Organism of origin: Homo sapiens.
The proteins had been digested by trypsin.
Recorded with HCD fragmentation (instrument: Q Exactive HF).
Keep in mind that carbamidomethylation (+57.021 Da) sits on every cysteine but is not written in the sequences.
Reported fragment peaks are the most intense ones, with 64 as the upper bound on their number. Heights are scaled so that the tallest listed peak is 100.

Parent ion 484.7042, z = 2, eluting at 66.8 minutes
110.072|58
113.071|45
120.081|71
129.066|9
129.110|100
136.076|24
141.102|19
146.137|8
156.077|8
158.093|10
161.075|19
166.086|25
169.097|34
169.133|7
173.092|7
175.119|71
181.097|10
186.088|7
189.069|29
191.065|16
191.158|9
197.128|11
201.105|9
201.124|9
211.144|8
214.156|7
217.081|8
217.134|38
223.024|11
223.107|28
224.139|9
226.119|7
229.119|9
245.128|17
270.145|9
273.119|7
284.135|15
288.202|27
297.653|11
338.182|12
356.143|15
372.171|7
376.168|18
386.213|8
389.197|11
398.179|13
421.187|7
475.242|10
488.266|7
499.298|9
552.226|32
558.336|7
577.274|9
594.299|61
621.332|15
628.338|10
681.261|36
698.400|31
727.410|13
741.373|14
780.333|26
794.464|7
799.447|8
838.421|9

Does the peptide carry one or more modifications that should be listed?
None to report.

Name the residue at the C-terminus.
R = arginine.

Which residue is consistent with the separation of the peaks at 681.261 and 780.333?
Gap of 99.072 observed, consistent with residue mass 99.068 for valine (V).

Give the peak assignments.
y1 (175.119) | y3 (421.187) | y4 (552.226) | y5 (681.261) | y6 (780.333) | b2 (189.069) | y1-NH3 (158.093) | y2-NH3 (273.119) | a2 (161.075)

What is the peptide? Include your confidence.
1. GMVEMMDR - confident, 99%

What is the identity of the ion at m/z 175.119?
mz=175.119; ion=y1; description=the last residue (R), charge 1+

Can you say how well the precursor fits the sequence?
The error is +1.3 ppm relative to the theoretical m/z of 484.7035.

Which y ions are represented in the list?
y1, y3, y4, y5 and y6.

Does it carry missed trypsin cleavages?
No missed sites.